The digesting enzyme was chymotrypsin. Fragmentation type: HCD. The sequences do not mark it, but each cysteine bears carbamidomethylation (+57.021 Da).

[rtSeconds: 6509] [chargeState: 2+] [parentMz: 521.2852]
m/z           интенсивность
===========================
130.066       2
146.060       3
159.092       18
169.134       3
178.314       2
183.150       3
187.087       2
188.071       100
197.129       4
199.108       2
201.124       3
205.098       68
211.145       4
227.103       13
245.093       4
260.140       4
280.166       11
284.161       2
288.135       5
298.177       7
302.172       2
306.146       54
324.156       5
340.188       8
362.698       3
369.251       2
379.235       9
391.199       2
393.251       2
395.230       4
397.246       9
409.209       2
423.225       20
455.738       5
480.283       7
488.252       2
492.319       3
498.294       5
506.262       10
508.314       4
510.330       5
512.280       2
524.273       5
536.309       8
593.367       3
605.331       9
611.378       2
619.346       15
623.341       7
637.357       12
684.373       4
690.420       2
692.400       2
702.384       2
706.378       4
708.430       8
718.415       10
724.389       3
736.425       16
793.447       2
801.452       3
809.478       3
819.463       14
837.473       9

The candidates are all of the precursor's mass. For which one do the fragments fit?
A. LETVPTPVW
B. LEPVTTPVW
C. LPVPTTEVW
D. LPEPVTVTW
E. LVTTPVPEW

D fits best.

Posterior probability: 99%
Ion assignments: 159.092 [immonium W], 169.134 [int PV-28], 183.150 [a2], 187.087 [y1-18], 197.129 [int PV], 199.108 [int PE-28], 201.124 [int VT], 205.098 [y1], 211.145 [b2], 227.103 [int PE], 280.166 [int PVT-18], 284.161 [int TVT-18], 288.135 [y2-18], 298.177 [int PVT], 302.172 [int TVT], 306.146 [y2], 324.156 [int PEP], 340.188 [b3], 397.246 [int PVTV], 423.225 [int PEPV], 488.252 [y4-18], 498.294 [int PVTVT], 506.262 [y4], 508.314 [a5], 512.280 [prec-18^2+], 524.273 [int PEPVT], 536.309 [b5], 605.331 [y5], 619.346 [b6-18], 623.341 [int PEPVTV], 637.357 [b6], 684.373 [y6-18], 702.384 [y6], 708.430 [a7], 718.415 [b7-18], 736.425 [b7], 809.478 [a8], 819.463 [b8-18], 837.473 [b8]